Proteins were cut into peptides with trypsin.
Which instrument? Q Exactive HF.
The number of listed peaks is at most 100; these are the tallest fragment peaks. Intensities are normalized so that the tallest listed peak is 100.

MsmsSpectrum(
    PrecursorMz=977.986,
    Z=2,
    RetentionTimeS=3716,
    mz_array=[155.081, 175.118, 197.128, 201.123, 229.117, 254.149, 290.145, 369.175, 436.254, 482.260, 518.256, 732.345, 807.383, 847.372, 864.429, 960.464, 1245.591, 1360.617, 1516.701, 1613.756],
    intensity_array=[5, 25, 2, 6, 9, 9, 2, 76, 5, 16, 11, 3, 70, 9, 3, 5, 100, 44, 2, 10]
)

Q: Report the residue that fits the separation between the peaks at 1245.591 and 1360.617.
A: The gap comes to 115.026. The residue that fits is aspartate (D), residue mass 115.027.

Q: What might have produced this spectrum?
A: IDLPGVDPSTIDVDVEDR, 99%

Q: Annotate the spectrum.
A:
175.12 y1 +R
290.15 y2 +D
518.26 y4 +VE
732.35 y6 +VD
847.37 y7 +D
960.46 y8 +I
1245.59 y11 +PST
1360.62 y12 +D
1516.70 y14 +GV
1613.76 y15 +P
807.38 y15++
229.12 b2 +ID
201.12 a2
155.08 internal PG
254.15 internal PGV
369.18 internal PGVD

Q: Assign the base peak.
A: The peak at m/z 1245.591 is assigned to y11, which represents the last 11 residues (PSTIDVDVEDR), charge 1+.